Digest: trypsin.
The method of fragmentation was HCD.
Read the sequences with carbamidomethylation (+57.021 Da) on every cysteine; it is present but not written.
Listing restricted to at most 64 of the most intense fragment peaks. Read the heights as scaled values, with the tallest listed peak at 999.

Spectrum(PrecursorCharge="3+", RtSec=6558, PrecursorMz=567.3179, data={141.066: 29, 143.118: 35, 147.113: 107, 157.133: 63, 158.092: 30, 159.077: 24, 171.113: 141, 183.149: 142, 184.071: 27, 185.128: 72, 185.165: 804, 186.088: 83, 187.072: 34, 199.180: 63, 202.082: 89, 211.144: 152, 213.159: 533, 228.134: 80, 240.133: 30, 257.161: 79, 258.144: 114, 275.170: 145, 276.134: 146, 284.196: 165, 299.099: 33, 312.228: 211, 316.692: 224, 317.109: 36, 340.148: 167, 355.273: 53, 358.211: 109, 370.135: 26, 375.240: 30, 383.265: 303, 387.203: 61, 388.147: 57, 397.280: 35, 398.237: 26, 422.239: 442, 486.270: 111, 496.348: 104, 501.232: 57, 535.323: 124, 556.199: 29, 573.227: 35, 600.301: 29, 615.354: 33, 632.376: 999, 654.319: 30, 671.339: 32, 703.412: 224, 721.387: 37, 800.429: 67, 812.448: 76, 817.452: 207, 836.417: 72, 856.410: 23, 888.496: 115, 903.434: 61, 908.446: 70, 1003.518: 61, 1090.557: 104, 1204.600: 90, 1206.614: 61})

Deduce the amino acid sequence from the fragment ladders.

Neutral precursor mass: 1698.932 Da, from m/z 567.3179 at charge 3+.

y series, C-terminal residue first, counted from water plus a proton (19.018):
y1 147.113: +128.095 = K
y2 275.170: +128.057 = Q
y3 422.239: +147.069 = F
y4 535.323: +113.084 = L/I
y5 632.376: +97.053 = P
y6 703.412: +71.036 = A
y7 817.452: +114.040 = N
y8 888.496: +71.044 = A
y9 1003.518: +115.022 = D
y10 1090.557: +87.039 = S
y11 1204.600: +114.043 = N
Beyond the last y ion, up to the whole peptide (MH+): 495.34 = an unread stretch

Starting from a proton (1.007), the b series reads from the N-terminus:
b2 213.159: +212.152 = possibly L/I + V (order not shown)
b3 312.228: +99.069 = V
b4 383.265: +71.037 = A
b5 496.348: +113.083 = L/I
b(n) 812.448: +316.100 = an unread stretch

So far the sequence reads (212.152 Da)VALNSDANAPLFQK, with masses in place of the unread parts. Any L could be I.

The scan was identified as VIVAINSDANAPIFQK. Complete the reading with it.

VI accounts for the 212.152 gap (calc. 212.152).
Whole peptide: calculated 1698.930 Da, measured 1698.932.

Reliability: 0.99
Ion assignments:
y1: 147.113
y2: 275.170
y3: 422.239
y4: 535.323
y5: 632.376
y5(2+): 316.692
y6: 703.412
y7: 817.452
y8: 888.496
y9: 1003.518
y10: 1090.557
y11: 1204.600
b2: 213.159
b3: 312.228
b4: 383.265
b5: 496.348
b8: 812.448
y2-H2O: 257.161
y2-NH3: 258.144
y5-NH3: 615.354
y7-NH3: 800.429
a2: 185.165
a4: 355.273
internal-VA-CO: 143.118
internal-AI-CO: 157.133
internal-AN-CO: 158.092
internal-DA-CO: 159.077
internal-VA: 171.113
internal-PI-CO: 183.149
internal-NS-H2O: 184.071
internal-AI: 185.128
internal-AN: 186.088
internal-DA: 187.072
internal-NS: 202.082
internal-PI: 211.144
internal-IN: 228.134
internal-FQ: 276.134
internal-IVA: 284.196
internal-NSD-H2O: 299.099
internal-NSD: 317.109
internal-PIF: 358.211
internal-NSDA: 388.147
internal-IVAI: 397.280
internal-VAIN: 398.237
internal-PIFQ: 486.270